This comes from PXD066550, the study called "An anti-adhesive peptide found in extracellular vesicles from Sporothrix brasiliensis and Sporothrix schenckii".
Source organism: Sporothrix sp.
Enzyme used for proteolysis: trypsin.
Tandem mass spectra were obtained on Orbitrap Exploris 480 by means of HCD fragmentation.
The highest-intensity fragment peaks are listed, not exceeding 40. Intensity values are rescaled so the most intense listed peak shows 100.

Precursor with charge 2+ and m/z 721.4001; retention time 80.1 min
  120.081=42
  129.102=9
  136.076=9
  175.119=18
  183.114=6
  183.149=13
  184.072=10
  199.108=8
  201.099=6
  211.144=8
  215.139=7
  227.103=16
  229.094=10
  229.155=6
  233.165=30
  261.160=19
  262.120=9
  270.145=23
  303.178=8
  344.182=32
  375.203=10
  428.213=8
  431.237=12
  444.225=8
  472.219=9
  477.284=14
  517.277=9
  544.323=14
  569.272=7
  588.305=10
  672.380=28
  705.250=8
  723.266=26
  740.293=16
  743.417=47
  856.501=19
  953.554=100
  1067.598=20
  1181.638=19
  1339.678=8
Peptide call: LFNNPLAQLQQR, probability 0.99
PTMs: none
Molecular formula: C64H104N20O18
Mass error: +1.3 ppm
Cleavages seen: 10 of 11
Neutral mass: 1440.786 Da
Residues whose order the peaks leave open: L1-F2
Fragment ions:
120.081	imm. F
175.119	y1
183.149	PL-CO internal
201.099	NN-CO internal
211.144	PL internal
229.094	NN internal
233.165	a2
261.160	b2
262.120	FN internal
303.178	y2
375.203	b3
431.237	y3
472.219	b4-NH3
477.284	y8^2
544.323	y4
569.272	b5-NH3
672.380	y5
743.417	y6
856.501	y7
953.554	y8
1067.598	y9
1181.638	y10